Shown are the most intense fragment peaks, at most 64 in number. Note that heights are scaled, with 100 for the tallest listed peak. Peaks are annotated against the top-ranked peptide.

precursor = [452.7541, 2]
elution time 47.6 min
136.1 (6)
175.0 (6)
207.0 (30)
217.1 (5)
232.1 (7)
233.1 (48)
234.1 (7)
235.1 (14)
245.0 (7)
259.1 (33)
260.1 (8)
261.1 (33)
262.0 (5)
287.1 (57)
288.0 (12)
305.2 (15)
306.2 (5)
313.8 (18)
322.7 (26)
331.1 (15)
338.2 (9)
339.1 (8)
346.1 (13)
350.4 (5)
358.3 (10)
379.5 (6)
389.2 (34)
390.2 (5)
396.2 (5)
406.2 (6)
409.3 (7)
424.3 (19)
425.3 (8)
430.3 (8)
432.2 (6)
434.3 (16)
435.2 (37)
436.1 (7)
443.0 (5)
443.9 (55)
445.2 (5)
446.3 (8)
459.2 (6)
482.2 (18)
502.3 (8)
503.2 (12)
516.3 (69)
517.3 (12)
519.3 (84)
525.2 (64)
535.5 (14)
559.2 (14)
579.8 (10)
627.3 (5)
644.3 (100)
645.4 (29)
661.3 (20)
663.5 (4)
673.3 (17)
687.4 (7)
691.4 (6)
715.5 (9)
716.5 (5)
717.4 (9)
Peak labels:
y1 +R: 175.0
y2 +G: 232.1
y3 +N: 346.1
y4 +L: 459.2
y5 +G: 516.3
y5^2: 259.1
y6 +Q: 644.3
y6^2: 322.7
b2 +FI: 261.1
b3 +Q: 389.2
b4 +G: 446.3
b5 +L: 559.2
b6 +N: 673.3
y6-NH3: 627.3
a2: 233.1
parent-H2O^2: 443.9
b3 M+1: 390.2
y5 M+1: 517.3
y6 M+1: 645.4
Proposed sequence: FIQGLNGR
Probability: 99%
Formula: C40H65N13O11 | Theoretical neutral mass: 903.4926 Da | Intensity explained: 45% | Bonds covered: 6 of 7 | Source protein: Leucine dehydrogenase (HNR31_000140, A0A7V9Z3N7) | Position in protein: 102-109 | Protein's organism: Thermaerobacillus caldiproteolyticus

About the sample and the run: The sample originates from Thermaerobacillus caldiproteolyticus. Culture supernatant after 12 h at 55°C in casein medium; proteins precipitated with TCA/acetone, denatured in guanidine-HCl, reduced, alkylated, trypsin digested, ZipTip C18 desalted; LC-MS/MS on LTQ Orbitrap Elite. Experimental condition: strain: 1A02591; material: culture supernatant (secretome); medium: casein medium (0.3% casein, 0.2% yeast extract, artificial seawater, pH 7.5); time: 12 h growth at 55°C; extract: TCA/acetone precipitated proteins, trypsin digest; genome: JAEILW000000000. Peptides were generated by digestion with trypsin. Fragment spectra were generated by CID and measured on LTQ Orbitrap Elite. Low-resolution MS/MS; allow 0.5 m/z on fragment masses.